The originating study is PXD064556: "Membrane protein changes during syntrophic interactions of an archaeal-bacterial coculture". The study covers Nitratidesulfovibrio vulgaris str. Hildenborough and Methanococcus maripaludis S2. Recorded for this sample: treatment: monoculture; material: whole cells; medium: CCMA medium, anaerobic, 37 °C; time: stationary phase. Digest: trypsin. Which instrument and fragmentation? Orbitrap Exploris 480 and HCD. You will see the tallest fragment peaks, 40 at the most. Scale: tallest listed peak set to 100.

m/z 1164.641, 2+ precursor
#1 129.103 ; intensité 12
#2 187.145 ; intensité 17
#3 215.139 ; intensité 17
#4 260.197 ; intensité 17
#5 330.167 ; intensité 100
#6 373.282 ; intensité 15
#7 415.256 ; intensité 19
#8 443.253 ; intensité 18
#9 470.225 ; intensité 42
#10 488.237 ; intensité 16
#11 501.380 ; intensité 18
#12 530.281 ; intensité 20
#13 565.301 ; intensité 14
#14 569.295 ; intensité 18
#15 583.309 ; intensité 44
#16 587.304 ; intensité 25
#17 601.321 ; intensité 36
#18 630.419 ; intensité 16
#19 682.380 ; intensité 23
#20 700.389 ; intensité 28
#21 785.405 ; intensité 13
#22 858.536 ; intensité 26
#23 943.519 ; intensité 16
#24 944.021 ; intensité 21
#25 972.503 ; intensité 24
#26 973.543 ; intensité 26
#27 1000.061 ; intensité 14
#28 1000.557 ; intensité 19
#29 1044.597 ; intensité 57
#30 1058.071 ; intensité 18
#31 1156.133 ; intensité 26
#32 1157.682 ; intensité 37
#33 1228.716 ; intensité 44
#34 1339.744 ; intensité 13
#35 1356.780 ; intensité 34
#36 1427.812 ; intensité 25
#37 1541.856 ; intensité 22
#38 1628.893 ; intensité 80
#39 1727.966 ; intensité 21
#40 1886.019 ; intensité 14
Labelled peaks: 260.197 [y2] | 373.282 [y3] | 501.380 [y4] | 630.419 [y5] | 858.536 [y7] | 1044.597 [y9] | 1157.682 [y10] | 1228.716 [y11] | 1356.780 [y12] | 1427.812 [y13] | 1541.856 [y14] | 1628.893 [y15] | 1727.966 [y16] | 1886.019 [y18] | 943.519 [y18++] | 1000.061 [y19++] | 215.139 [b2] | 330.167 [b3] | 443.253 [b4] | 530.281 [b5] | 601.321 [b6] | 700.389 [b7] | 972.503 [b10] | 129.103 [y1-H2O] | 1339.744 [y12-NH3] | 583.309 [b6-H2O] | 682.380 [b7-H2O] | 187.145 [a2] | 415.256 [a4] | 1156.133 [precursor-NH3++] | 944.021 [y18++ isotope] | 1000.557 [y19++ isotope]
Potential peptides:
  TLDISAVSNAQAIADEVEKILK (confidence 0.99)
Intensity explained: 84%; Protein match: Methyl-coenzyme M reductase subunit beta (mcrB, Q6LWZ9); Residues whose order the peaks leave open: T1-L2, A14-D15, E16-V17, L21-K22